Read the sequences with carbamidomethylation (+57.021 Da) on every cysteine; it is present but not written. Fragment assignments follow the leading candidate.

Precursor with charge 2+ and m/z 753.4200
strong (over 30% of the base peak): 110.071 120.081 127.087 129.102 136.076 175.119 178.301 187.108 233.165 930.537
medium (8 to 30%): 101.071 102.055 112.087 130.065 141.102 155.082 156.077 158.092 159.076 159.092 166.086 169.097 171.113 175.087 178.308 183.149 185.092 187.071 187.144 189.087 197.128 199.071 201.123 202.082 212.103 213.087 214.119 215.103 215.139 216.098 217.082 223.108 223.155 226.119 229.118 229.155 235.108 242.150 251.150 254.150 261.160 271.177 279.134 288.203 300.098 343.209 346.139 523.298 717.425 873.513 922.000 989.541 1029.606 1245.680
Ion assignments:
101.071 → Imm-Q
102.055 → Imm-E
112.087 → Imm-R-NH3
120.081 → Imm-F
158.092 → y1-NH3
175.119 → y1
214.119 → int(VGG)
233.165 → a2
261.160 → b2
271.177 → y2-NH3
288.203 → y2
717.425 → y6
873.513 → y8
930.537 → y9
1029.606 → y10
1245.680 → y12
Assignment: LFSEVGGVSTIQLR
Confidence: 99%
Other candidates: none found
Modified residues: none; Theoretical neutral mass: 1504.8249 Da; Precursor mass error: +0.3 ppm; Intensity explained: 36%; Bonds covered: 7 of 13; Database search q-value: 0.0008; Protein: Peroxinectin (O3P69_008672, A0AAW0SLS0); Position in protein: 571-584; Protein's organism: Scylla paramamosain; Precursor neutral mass: 1504.825 Da; Residues whose order the peaks leave open: L1-F2, S3-E4, G7-V8, S9-Q12

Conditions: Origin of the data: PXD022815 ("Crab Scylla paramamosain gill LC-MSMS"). The sample was taken from Scylla paramamosain. Proteins were digested with trypsin. Fragmentation by HCD; spectra measured on Orbitrap Fusion Lumos.